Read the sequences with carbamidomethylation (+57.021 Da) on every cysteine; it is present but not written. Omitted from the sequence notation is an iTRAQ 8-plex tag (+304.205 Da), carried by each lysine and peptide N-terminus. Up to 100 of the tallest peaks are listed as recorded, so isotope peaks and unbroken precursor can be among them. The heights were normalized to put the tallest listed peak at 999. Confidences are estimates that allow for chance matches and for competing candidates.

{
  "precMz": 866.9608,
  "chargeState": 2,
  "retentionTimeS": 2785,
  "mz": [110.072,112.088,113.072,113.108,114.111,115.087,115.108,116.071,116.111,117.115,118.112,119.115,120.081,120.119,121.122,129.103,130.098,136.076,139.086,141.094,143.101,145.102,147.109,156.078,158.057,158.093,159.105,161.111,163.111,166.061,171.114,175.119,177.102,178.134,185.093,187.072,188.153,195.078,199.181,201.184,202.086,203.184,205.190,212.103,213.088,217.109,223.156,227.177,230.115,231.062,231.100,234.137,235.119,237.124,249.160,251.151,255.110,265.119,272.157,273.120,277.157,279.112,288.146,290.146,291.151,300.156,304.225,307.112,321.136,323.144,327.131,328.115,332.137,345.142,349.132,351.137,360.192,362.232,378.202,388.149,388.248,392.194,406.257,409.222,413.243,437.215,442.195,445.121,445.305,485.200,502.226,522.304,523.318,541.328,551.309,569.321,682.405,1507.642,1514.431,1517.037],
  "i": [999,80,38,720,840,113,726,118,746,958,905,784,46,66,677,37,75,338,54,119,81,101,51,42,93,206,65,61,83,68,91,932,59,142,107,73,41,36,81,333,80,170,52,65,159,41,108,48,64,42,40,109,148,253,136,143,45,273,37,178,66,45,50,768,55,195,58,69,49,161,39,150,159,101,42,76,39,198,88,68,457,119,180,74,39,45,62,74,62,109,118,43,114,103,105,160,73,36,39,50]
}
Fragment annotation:
110.072 immonium H
117.115 reporter
175.119 y1
118.112 reporter
114.111 reporter
119.115 reporter
290.146 y2
116.111 reporter
115.108 reporter
113.108 reporter
121.122 reporter
136.076 immonium Y
158.093 y1-17
300.156 internal-IGE
406.257 b1
273.120 y2-17
569.321 b2
328.115 internal-PDD
502.226 y4
485.200 y4-17
551.309 b2-18
541.328 a2
112.088 immonium R-17
682.405 b3
388.149 y3-17
120.119 reporter
291.151 y2 iso1
437.215 internal-GELH
413.243 internal-IIGE
Proposed sequence: TYIIGELHPDDR (99%)
Theoretical neutral mass: 1731.9099 Da; Precursor error: -1.6 ppm; Intensity explained: 63%; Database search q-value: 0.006; Observed mass: 1731.907 Da

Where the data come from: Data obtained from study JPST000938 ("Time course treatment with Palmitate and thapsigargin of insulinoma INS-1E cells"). Taxon: Rattus rattus. Conditions of this sample: material: INS-1E insulinoma cells; strain: INS-1E. Protein digestion was performed with trypsin. The fragmentation method was HCD, and the measurements were made on LTQ Orbitrap Velos.